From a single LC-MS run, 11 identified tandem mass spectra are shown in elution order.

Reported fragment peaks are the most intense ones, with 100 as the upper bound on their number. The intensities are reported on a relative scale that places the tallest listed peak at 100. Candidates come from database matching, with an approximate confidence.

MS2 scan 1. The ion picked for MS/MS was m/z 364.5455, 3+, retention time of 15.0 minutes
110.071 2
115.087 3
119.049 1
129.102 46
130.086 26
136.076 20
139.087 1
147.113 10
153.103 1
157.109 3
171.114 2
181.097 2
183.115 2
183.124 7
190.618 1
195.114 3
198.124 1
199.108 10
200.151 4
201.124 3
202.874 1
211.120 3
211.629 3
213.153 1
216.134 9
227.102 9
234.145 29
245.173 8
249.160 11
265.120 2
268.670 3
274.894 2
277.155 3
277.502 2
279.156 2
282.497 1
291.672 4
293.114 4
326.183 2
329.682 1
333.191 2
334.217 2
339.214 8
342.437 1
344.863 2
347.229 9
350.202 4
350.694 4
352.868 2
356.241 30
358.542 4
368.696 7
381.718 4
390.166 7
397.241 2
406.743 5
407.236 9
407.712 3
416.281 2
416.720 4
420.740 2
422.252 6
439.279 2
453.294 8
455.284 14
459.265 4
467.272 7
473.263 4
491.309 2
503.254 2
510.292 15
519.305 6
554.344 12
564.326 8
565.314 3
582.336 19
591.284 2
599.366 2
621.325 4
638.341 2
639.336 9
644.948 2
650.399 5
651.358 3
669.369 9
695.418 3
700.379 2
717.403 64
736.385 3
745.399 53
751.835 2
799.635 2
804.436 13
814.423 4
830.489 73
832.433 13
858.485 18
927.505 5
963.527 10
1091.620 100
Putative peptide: RAKPEYISK
Match confidence: 99%
Lower-ranked matches: nothing close
Mods: none
Error: +1.1 ppm
Protein: Nucleolar GTP-binding protein 2 (GNL2, Q13823)
Labelled peaks:
129.102,y1-H2O
130.086,y1-NH3
136.076,imm. Y
147.113,y1
200.151,a2
211.120,b2-NH3
216.134,y2-H2O
234.145,y2
291.672,b5++
339.214,b3-NH3
347.229,y3
356.241,b3
358.542,p-H2O+++
368.696,y6++
390.166,internal-PEY
420.740,b7-H2O++
453.294,b4
473.263,b8++
503.254,internal-PEYI
510.292,y4
554.344,a5
564.326,b5-H2O
565.314,b5-NH3
582.336,b5
621.325,y5-H2O
639.336,y5
717.403,a6
736.385,y6
745.399,b6
830.489,a7
858.485,b7
927.505,b8-H2O
1091.620,p

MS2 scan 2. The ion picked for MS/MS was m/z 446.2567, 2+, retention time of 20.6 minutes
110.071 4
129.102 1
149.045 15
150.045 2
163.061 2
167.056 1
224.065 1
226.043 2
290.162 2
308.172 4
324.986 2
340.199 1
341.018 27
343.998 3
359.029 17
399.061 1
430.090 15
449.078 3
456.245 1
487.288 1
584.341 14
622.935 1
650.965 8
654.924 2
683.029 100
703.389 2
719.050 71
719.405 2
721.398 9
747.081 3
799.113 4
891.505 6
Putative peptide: AVHPPGVSK
Match confidence: 90%
Lower-ranked matches: nothing close
Mods: none
Error: +1.6 ppm
Protein: Reduced folate transporter (SLC19A1, P41440)
Labelled peaks:
110.071,imm. H
129.102,y1-H2O
290.162,b3-H2O
308.172,b3
487.288,y5
584.341,y6
703.389,y7-H2O
721.398,y7
891.505,p

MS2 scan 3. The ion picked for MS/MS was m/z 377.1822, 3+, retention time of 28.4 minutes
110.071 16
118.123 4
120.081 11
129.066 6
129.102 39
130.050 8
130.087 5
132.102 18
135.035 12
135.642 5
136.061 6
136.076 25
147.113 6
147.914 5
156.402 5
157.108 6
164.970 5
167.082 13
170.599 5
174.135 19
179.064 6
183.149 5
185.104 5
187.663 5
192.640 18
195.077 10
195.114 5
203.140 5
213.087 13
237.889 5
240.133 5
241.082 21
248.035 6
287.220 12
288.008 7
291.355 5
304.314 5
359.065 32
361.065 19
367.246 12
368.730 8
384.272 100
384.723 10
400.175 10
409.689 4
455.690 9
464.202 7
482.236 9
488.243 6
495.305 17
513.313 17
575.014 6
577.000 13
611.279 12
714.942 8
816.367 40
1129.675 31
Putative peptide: KESHEMGQAL
Match confidence: 90%
Lower-ranked matches: nothing close
Mods: none
Error: +1.2 ppm
Protein: Sperm-associated antigen 5 (SPAG5, Q96R06)
Labelled peaks:
110.071,imm. H
132.102,y1
203.140,y2
240.133,b2-H2O
400.175,b7++
455.690,b8-NH3++
464.202,b8++
482.236,b4
611.279,b5

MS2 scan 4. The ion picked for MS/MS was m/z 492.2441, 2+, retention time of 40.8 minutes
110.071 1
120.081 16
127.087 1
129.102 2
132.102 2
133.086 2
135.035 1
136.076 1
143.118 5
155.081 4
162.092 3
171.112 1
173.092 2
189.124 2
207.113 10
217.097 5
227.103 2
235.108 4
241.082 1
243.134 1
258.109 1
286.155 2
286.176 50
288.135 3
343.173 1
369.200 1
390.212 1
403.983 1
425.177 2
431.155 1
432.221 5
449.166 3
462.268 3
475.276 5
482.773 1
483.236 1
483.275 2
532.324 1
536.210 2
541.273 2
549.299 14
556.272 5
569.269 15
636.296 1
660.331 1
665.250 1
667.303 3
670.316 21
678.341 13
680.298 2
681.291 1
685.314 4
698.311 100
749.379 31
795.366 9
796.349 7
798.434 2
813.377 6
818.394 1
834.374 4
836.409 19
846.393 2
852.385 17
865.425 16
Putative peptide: REGPEEPGL
Match confidence: 95%
Lower-ranked matches: nothing close
Mods: none
Error: +1.7 ppm
Protein: Protein FAM83H (FAM83H, Q6ZRV2)
Labelled peaks:
127.087,internal-GP-CO
132.102,y1
155.081,internal-GP
171.112,y2-H2O
189.124,y2
227.103,internal-PE
286.155,b2
286.176,y3
343.173,b3
483.236,p-H2O++
541.273,a5
569.269,b5
670.316,a6
680.298,b6-H2O
681.291,b6-NH3
698.311,b6
795.366,b7
834.374,b8-H2O
852.385,b8
Probably co-isolated: FSAESSRSL, charge 2, m/z 492.24; its peaks: b2 235.108, y4 462.268, y5 549.299, y6 678.341, y7 749.379, y8 836.409

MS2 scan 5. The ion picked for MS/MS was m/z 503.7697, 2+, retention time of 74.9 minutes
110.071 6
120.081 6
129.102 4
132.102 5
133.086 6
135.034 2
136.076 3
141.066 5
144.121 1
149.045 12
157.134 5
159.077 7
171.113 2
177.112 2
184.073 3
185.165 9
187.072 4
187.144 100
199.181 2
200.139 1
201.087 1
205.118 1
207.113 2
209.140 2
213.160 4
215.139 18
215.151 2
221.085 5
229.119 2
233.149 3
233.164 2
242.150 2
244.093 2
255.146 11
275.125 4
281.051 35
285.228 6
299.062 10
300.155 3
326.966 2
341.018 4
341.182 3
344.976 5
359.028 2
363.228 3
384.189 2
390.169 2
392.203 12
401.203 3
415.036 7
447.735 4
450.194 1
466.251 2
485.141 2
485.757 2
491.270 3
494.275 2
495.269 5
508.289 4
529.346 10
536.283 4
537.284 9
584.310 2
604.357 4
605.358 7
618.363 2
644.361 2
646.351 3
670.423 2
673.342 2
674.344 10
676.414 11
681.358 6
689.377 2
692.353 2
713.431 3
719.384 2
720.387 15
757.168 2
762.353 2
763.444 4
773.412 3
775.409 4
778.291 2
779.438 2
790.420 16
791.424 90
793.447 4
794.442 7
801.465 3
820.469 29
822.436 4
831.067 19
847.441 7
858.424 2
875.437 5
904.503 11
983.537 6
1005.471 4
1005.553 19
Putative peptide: GEGSFGRALL
Match confidence: 90%
Lower-ranked matches: nothing close
Mods: none
Error: +0.5 ppm
Protein: Serine/threonine-protein kinase Nek3 (NEK3, P51956)
Labelled peaks:
120.081,imm. F
132.102,y1
159.077,a2
187.072,b2
244.093,b3
466.251,y9-H2O++
529.346,y5
676.414,y6
762.353,b8
763.444,y7
820.469,y8
847.441,a9
875.437,b9
Probably co-isolated: TLADLVHHV, charge 2, m/z 502.78; its peaks: b2 215.139, y2 255.146, y3 392.203, b4 401.203, y4 491.270, y5 604.357, y6 719.384, y7 790.420

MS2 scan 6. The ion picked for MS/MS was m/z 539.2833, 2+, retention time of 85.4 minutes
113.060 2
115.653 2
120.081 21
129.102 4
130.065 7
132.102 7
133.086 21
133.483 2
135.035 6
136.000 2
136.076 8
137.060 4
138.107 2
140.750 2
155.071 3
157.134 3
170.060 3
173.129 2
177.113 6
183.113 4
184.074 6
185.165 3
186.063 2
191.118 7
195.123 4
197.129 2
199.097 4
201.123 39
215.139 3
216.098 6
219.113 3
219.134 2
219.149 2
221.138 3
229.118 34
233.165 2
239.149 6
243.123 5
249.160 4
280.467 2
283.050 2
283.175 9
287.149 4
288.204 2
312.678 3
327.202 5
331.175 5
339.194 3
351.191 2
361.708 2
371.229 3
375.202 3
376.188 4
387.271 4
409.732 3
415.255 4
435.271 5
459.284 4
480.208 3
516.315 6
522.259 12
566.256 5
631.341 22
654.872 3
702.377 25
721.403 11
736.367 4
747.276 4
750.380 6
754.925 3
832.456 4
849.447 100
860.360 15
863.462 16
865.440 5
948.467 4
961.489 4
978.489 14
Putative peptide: VEFADEVRL
Match confidence: 99%
Lower-ranked matches: nothing close
Mods: none
Error: +1.7 ppm
Protein: Fermitin family homolog 2 (FERMT2, Q96AC1)
Labelled peaks:
120.081,imm. F
132.102,y1
191.118,internal-FA-CO
201.123,a2
219.113,internal-FA
229.118,b2
288.204,y2
376.188,b3
387.271,y3
516.315,y4
631.341,y5
702.377,y6
849.447,y7
978.489,y8

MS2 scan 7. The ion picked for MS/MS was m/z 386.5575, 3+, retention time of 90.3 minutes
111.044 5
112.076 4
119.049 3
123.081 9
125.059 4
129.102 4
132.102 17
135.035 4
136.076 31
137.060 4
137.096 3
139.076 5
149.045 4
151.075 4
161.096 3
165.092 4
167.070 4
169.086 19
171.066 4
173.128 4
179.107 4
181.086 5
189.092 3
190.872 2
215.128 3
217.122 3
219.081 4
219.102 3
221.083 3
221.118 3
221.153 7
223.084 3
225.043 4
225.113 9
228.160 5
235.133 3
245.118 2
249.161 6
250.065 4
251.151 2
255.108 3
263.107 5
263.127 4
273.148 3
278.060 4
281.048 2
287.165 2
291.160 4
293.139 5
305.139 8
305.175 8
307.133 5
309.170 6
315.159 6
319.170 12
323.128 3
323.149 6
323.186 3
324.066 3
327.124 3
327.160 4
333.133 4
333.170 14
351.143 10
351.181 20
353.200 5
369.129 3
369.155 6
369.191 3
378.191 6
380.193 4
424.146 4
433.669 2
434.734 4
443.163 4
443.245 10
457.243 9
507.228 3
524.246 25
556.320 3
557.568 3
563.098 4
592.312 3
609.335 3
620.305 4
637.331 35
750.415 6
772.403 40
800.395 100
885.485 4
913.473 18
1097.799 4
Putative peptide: KEEHLYILI
Match confidence: 99%
Lower-ranked matches: nothing close
Mods: none
Error: +1.3 ppm
Protein: Melanoma-associated antigen D1 (MAGED1, Q9Y5V3)
Labelled peaks:
132.102,y1
136.076,imm. Y
319.170,b5++
380.193,internal-EHL
457.243,b7++
524.246,b4
609.335,a5
620.305,b5-NH3
637.331,b5
772.403,a6
800.395,b6
885.485,a7
913.473,b7

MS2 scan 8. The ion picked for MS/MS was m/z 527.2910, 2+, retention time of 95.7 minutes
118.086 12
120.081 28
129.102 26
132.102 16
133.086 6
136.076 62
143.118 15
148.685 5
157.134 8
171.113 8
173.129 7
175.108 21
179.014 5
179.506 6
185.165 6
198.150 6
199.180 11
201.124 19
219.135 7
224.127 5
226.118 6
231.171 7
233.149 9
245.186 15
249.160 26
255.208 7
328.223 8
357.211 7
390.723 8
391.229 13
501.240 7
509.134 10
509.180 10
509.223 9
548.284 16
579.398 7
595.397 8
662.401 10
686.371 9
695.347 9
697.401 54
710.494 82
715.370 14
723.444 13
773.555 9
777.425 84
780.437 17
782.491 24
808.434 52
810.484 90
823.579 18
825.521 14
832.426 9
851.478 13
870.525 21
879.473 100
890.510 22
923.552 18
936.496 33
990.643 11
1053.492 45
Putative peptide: YLDRFLAGV
Match confidence: 99%
Lower-ranked matches: nothing close
Mods: none
Error: +1.9 ppm
Protein: G1/S-specific cyclin-D2 (CCND2, P30279)
Labelled peaks:
118.086,y1
120.081,imm. F
136.076,imm. Y
175.108,y2
249.160,a2
548.284,b4
662.401,y6
695.347,b5
777.425,y7
780.437,a6
808.434,b6
851.478,a7
879.473,b7
890.510,y8
936.496,b8

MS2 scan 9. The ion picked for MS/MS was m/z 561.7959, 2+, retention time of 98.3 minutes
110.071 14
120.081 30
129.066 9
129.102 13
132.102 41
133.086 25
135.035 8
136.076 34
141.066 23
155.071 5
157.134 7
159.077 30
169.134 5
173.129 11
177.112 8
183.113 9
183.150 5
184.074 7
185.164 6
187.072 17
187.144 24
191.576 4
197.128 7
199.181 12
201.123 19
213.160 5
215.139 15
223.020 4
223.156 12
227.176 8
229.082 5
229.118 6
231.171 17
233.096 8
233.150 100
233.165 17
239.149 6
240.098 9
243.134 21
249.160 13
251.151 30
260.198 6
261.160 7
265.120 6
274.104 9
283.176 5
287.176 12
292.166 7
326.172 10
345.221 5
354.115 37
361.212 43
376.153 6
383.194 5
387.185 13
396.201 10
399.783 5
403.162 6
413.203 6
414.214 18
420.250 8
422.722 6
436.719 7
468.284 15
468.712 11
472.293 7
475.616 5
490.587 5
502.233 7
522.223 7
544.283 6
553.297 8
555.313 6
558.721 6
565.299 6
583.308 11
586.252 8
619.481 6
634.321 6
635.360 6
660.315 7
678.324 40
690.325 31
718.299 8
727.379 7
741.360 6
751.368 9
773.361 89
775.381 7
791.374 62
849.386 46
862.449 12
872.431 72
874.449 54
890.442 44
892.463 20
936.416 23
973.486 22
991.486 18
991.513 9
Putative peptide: HLYFETVTI
Match confidence: 99%
Lower-ranked matches: nothing close
Mods: none
Error: +1.4 ppm
Labelled peaks:
110.071,imm. H
120.081,imm. F
132.102,y1
136.076,imm. Y
173.129,internal-TV-CO
183.113,internal-TV-H2O
201.123,internal-TV
215.139,y2-H2O
223.156,a2
233.150,y2
251.151,b2
387.185,b6-H2O++
396.201,b3-H2O
414.214,b3
436.719,b7-H2O++
690.325,b5
773.361,b6-H2O
791.374,b6
862.449,a7
890.442,b7
973.486,b8-H2O
991.486,b8

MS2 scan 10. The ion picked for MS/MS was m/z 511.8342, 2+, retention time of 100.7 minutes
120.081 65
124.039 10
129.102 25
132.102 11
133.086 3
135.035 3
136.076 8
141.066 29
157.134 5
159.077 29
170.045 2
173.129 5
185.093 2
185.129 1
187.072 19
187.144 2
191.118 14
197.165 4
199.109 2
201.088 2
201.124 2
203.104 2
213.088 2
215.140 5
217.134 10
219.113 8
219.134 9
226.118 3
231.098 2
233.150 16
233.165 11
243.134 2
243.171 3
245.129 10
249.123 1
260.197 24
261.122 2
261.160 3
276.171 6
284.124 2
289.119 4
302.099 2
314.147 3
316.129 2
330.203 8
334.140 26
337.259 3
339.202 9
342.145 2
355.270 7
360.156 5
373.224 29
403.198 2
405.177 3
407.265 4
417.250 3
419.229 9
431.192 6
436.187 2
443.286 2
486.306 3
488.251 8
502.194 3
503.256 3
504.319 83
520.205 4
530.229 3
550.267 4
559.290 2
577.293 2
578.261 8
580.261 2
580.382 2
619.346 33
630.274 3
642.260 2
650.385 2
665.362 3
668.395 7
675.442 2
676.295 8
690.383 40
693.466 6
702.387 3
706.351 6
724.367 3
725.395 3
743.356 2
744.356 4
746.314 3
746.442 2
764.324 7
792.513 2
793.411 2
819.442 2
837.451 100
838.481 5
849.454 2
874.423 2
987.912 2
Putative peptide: KLIPQLPTL
Match confidence: 90%
Lower-ranked matches: nothing close
Mods: none
Error: +0.3 ppm
Labelled peaks:
132.102,y1
215.140,y2-H2O
233.150,y2
330.203,y3
337.259,b3-H2O
355.270,b3
443.286,y4
580.382,b5
650.385,y6-H2O
668.395,y6
693.466,b6
Probably co-isolated: GEFADPFKL, charge 2, m/z 512.26; its peaks: b2 187.072, y2 260.197, b3 334.140, b4 405.177, y3 407.265, y4 504.319, b5 520.205, y5 619.346, y6 690.383, b7 764.324, y7 837.451

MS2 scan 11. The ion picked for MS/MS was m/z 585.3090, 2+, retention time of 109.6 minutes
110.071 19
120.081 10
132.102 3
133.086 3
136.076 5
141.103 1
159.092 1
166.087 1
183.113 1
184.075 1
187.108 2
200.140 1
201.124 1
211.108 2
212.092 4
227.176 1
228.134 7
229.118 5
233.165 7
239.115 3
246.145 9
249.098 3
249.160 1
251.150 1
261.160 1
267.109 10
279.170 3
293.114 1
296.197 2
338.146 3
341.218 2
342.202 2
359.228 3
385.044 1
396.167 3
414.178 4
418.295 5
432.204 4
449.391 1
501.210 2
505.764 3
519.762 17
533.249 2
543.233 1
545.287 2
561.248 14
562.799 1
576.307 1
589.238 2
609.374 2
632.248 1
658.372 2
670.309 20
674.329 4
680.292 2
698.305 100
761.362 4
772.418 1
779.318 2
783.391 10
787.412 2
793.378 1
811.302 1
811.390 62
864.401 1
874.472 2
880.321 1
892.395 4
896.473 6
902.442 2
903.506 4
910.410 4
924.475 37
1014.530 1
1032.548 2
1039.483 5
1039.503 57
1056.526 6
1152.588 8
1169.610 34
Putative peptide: HEFFHILNL
Match confidence: 99%
Lower-ranked matches: nothing close
Mods: none
Error: +0.4 ppm
Protein: CCR4-NOT transcription complex subunit 8 (CNOT8, Q9UFF9)
Labelled peaks:
110.071,imm. H
120.081,imm. F
132.102,y1
227.176,internal-IL
228.134,y2-H2O
229.118,y2-NH3
239.115,a2
246.145,y2
249.098,b2-H2O
251.150,internal-HI
267.109,b2
341.218,y3-H2O
342.202,y3-NH3
359.228,y3
396.167,b3-H2O
414.178,b3
432.204,internal-FFH
519.762,b8++
533.249,a4
543.233,b4-H2O
545.287,internal-FFHI
561.248,b4
576.307,p-H2O++
609.374,y5
670.309,a5
680.292,b5-H2O
698.305,b5
783.391,a6
793.378,b6-H2O
811.390,b6
896.473,a7
903.506,y7
924.475,b7
1032.548,y8
1169.610,p

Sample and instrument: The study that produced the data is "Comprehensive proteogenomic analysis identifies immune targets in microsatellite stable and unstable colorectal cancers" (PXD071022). Sample origin: Homo sapiens. The sample: material: primary tumor tissue (colon); clinical group: colorectal adenocarcinoma; extract: HLA class I peptides (W6/32 immunoprecipitation). The samples were not digested with a protease. Instrument: Orbitrap Ascend.